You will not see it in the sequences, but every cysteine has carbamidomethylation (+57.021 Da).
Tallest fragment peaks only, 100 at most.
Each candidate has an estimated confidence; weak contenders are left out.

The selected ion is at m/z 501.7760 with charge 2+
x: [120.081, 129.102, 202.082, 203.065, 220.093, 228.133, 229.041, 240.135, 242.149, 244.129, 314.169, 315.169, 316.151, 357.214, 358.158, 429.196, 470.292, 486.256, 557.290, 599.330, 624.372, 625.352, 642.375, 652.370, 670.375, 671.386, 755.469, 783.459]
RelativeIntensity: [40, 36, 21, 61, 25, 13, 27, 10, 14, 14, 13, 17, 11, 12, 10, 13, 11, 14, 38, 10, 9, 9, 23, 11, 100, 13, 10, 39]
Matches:
#1 KDLEALLNS (0.99)
PTMs: none
Chemical formula: C43H75N11O16
Matched intensity: 68%
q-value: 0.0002
Species: Homo sapiens
Neutral mass: 1001.537 Da
Residues whose order the peaks leave open: K1-D2, N8-S9
Fragment matches: 220.093 = y2 | 244.129 = b2 | 357.214 = b3 | 486.256 = b4 | 557.290 = b5 | 670.375 = b6 | 783.459 = b7 | 202.082 = y2-H2O | 203.065 = y2-NH3 | 315.169 = y3-H2O | 316.151 = y3-NH3 | 652.370 = b6-H2O | 755.469 = a7 | 228.133 = LN internal | 314.169 = LEA internal | 358.158 = DLE internal | 429.196 = DLEA internal

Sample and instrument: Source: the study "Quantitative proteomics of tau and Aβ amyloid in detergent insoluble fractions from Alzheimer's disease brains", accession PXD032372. This sample is of Homo sapiens origin. Sample conditions: material: frontal cortex; clinical group: Alzheimer's disease. Digestion of the proteins employed Lys-N. The mass spectrometer used was Orbitrap Eclipse, with HCD as the fragmentation method.